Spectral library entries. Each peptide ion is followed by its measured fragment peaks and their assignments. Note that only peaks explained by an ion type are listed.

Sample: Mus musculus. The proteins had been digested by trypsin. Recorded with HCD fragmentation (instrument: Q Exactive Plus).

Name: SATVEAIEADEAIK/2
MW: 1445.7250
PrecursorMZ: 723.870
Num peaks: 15
129.102 46 y1-H2O
130.086 34 y1-NH3
131.081 28 a2
147.112 55 y1
159.076 46 b2
242.113 100 b3-H2O
260.124 54 b3
341.181 37 b4-H2O
460.277 29 y4
646.341 42 y6
775.382 75 y7
888.469 53 y8
959.502 86 y9
1088.546 85 y10
1187.610 24 y11
Estimated confidence: near certain

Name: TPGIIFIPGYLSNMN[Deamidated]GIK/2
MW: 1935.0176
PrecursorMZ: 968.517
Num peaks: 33
136.075 13 imm Y
147.112 7 y1
155.081 13 int. PG
171.112 8 a2
199.107 15 b2
211.144 5 int. IP
256.128 29 b3
261.158 7 int. IF
268.165 23 int. PGI
284.196 6 int. GII
317.219 7 y3
341.218 24 a4
351.202 8 b4-H2O
369.212 23 b4
381.249 13 int. PGII
432.244 11 y4
464.288 10 b5-H2O
482.301 10 b5
528.319 12 int. PGIIF
563.285 6 y5
611.356 19 b6-H2O
629.366 14 b6
677.328 7 y6
724.443 6 b7-H2O
742.455 5 b7
764.361 13 y7
877.451 6 y8
1097.534 7 y10
1176.572 16 y11-H2O
1194.580 100 y11
1307.661 12 y12
1454.730 16 y13
1567.814 14 y14
Estimated confidence: near certain

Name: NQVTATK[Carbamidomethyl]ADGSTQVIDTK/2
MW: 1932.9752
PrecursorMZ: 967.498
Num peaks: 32
147.113 12 y1
226.082 25 b2-NH3
230.148 8 y2-H2O
243.108 100 b2
248.160 51 y2
342.176 42 b3
363.186 29 y3
425.212 11 b4-H2O
443.223 12 b4
476.271 29 y4
496.251 14 b5-H2O
575.332 10 y5
615.311 10 b6
671.320 9 b13-H2O(2+)
746.383 10 y14(2+)
796.906 17 y15(2+)
804.440 8 y7
846.437 15 y16(2+)
871.454 10 b8
948.495 27 y9
958.476 8 precursor-H2O(2+)
986.489 15 b9
1063.526 25 y10
1130.536 8 b11
1134.563 38 y11
1319.680 21 y12
1420.726 26 y13
1458.717 9 b14
1491.761 22 y14
1571.793 8 b15
1592.811 38 y15
1691.867 10 y16
Estimated confidence: very likely

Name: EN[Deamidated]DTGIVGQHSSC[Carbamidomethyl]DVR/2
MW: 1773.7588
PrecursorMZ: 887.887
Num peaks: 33
175.119 29 y1
217.081 7 a2
272.160 5 int. TGI
274.187 100 y2
342.093 5 b3-H2O
360.104 3 b3
387.186 6 int. DTGI
389.213 6 y3
443.142 9 b4-H2O
500.162 19 b5-H2O
518.174 22 b5
523.228 8 y9(2+)
549.243 3 y4
572.762 17 y10(2+)
603.260 12 a6
613.244 10 b6-H2O
631.256 13 b6
636.273 10 y5
657.813 7 y12(2+)
708.335 12 y13(2+)
723.307 29 y6
765.852 7 y14(2+)
860.365 36 y7
878.887 21 precursor-H2O(2+)
879.376 10 precursor-NH3(2+)
988.419 12 y8
1028.417 9 y9-NH3
1045.445 89 y9
1127.493 5 y10-NH3
1144.515 56 y10
1314.625 14 y12
1483.567 6 b14-H2O
1501.593 13 b14
Estimated confidence: near certain

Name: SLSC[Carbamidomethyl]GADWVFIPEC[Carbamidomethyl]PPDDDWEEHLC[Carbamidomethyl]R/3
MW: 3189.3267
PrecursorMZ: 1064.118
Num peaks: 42
227.102 27 int. PE
247.144 6 int. VF
248.069 7 int. SC[Carbamidomethyl]
286.155 7 int. WV
302.113 7 int. DW
335.148 10 y2
387.133 52 int. PEC[Carbamidomethyl]
401.182 12 int. DWV
404.123 12 int. C[Carbamidomethyl]GAD
425.164 7 int. PPDD
433.223 6 int. WVF
448.234 12 y3
540.190 9 int. PPDDD
548.248 6 int. DWVF
558.233 6 b6-H2O
585.292 23 y4
673.255 7 b7-H2O
691.266 7 b7
714.335 17 y5
736.298 17 y11(2+)
776.308 14 y12-NH3(2+)
784.825 100 y12(2+)
843.376 11 y6
856.327 14 y13-NH3(2+)
859.337 9 b8-H2O
864.840 22 y13(2+)
958.403 10 b9-H2O
976.413 10 b9
977.888 68 y15(2+)
1029.457 32 y7
1034.430 8 y16(2+)
1105.482 6 b10-H2O
1123.491 7 b10
1144.481 21 y8
1236.575 6 b11
1259.506 21 y9
1471.589 34 y11
1551.624 6 y12-NH3
1568.643 91 y12
1728.678 8 y13
1729.669 10 y13+i
1954.781 46 y15
Estimated confidence: near certain